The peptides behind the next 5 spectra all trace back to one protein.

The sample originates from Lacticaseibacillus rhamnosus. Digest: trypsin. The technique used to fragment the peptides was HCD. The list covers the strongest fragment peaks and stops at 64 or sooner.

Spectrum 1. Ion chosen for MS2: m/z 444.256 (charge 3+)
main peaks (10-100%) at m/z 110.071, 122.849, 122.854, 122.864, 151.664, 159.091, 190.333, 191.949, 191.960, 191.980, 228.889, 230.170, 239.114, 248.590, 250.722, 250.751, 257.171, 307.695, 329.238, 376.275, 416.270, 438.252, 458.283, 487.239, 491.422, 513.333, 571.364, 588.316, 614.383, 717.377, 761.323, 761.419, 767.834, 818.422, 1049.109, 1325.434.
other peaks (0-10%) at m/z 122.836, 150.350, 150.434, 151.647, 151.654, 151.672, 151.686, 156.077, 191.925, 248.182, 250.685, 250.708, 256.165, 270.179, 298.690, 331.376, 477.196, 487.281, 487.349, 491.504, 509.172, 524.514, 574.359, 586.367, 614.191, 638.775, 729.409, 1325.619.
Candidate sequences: {"(+229.16)-VSWDTHK(+229.16)": "99%"}
Peak labels:
110.071 → imm(H)
159.091 → imm(W)
230.170 → cleaved tag
239.114 → internal TH
257.171 → y2 2+
298.690 → y3-H2O 2+
307.695 → y3 2+
329.238 → b1
376.275 → y1
416.270 → b2
438.252 → parent-H2O 3+
513.333 → y2
574.359 → a3
614.383 → y3
717.377 → b4
729.409 → y4
818.422 → b5

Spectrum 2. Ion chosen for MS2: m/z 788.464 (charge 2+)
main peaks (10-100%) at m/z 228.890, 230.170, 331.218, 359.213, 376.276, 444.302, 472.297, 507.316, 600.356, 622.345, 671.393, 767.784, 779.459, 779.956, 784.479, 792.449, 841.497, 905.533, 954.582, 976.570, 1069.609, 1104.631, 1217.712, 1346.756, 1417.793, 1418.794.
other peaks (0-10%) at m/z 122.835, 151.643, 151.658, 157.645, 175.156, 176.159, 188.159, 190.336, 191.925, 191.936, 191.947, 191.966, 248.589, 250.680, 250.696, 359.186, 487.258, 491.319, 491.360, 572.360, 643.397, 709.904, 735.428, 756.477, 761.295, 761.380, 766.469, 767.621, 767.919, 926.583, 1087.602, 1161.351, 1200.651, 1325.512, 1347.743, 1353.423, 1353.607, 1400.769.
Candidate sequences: {"(+229.16)-ELQALGLDMK(+229.16)": "99%"}
Peak labels:
230.170 → cleaved tag
331.218 → a1
359.213 → b1
376.276 → y1
444.302 → a2
472.297 → b2
507.316 → y2
572.360 → a3
600.356 → b3
622.345 → y3
643.397 → a4
671.393 → b4
735.428 → y4
756.477 → a5
766.469 → b5-H2O
779.459 → parent-H2O 2+
779.956 → parent-NH3 2+
784.479 → b5
792.449 → y5
841.497 → b6
905.533 → y6
926.583 → a7
954.582 → b7
976.570 → y7
1069.609 → b8
1087.602 → y8-NH3
1104.631 → y8
1200.651 → b9
1217.712 → y9

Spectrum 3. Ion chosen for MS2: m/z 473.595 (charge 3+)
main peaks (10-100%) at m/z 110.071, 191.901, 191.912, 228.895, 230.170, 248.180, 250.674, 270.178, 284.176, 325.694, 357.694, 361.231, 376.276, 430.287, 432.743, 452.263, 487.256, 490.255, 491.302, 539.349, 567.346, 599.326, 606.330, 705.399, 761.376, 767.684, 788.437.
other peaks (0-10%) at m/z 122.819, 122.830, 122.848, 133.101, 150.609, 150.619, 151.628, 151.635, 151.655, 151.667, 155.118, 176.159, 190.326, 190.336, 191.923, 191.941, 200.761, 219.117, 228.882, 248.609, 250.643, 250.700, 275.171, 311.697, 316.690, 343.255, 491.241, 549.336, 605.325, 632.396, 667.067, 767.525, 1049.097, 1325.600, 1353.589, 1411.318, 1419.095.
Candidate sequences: {"(+229.16)-LSHM(+15.99)VDDK(+229.16)": "99%"}
Peak labels:
110.071 → imm(H)
230.170 → cleaved tag
275.171 → b3-H2O 2+
284.176 → b3 2+
343.255 → b1
357.694 → b4 2+
376.276 → y1
430.287 → b2
452.263 → parent-CH4SO 3+
491.302 → y2
539.349 → a3
549.336 → b3-H2O
567.346 → b3
606.330 → y3
705.399 → y4
788.437 → y5-CH4SO

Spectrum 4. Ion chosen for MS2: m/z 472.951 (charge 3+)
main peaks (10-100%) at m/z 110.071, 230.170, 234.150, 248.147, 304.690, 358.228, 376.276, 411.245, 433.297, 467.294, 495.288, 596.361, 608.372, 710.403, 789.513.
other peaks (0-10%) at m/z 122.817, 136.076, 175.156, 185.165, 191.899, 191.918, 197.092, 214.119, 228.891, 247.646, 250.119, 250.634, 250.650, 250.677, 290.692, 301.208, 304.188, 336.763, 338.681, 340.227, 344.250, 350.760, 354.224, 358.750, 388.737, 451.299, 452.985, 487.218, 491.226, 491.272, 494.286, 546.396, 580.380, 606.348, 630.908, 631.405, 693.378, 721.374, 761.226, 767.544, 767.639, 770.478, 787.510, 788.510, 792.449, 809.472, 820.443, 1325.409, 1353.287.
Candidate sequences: {"(+229.16)-AGHLVNYGK(+229.16)": "99%"}
Peak labels:
110.071 → imm(H)
136.076 → imm(Y)
214.119 → internal VN
230.170 → cleaved tag
248.147 → b3 2+
301.208 → b1
304.690 → b4 2+
354.224 → b5 2+
358.228 → b2
376.276 → y1
411.245 → b6 2+
433.297 → y2
467.294 → a3
495.288 → b3
580.380 → a4
596.361 → y3
608.372 → b4
693.378 → y4-NH3
710.403 → y4
792.449 → y5-NH3
809.472 → y5

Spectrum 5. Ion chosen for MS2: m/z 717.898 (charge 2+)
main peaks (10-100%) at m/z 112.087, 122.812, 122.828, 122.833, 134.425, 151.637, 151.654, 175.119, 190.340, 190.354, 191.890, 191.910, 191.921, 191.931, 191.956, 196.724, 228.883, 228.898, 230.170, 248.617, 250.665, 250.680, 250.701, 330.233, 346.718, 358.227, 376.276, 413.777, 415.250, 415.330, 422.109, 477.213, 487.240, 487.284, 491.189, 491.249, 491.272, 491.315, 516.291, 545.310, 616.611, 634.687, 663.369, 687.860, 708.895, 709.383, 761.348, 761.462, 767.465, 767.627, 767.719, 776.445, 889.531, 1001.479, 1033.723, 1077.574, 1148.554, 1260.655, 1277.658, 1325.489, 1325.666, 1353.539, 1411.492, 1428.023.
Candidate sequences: {"(+229.16)-QGTFIINGAER": "99%"}
Peak labels:
112.087 → imm(R-NH3)
175.119 → y1
230.170 → cleaved tag
330.233 → a1
358.227 → b1
415.250 → b2
516.291 → b3
663.369 → b4
708.895 → parent-H2O 2+
709.383 → parent-NH3 2+
776.445 → b5
889.531 → b6
1077.574 → y10
1260.655 → b10

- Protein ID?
  DNA-directed RNA polymerase subunit beta (rpoB, A0AAQ2MYH5).

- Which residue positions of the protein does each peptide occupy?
  AGHLVNYGK (2-10), QGTFIINGAER (122-132), VSWDTHK (555-561), LSHMVDDK (1037-1044), ELQALGLDMK (1131-1140).

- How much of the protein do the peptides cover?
  4% of the sequence (45 out of 1200 residues).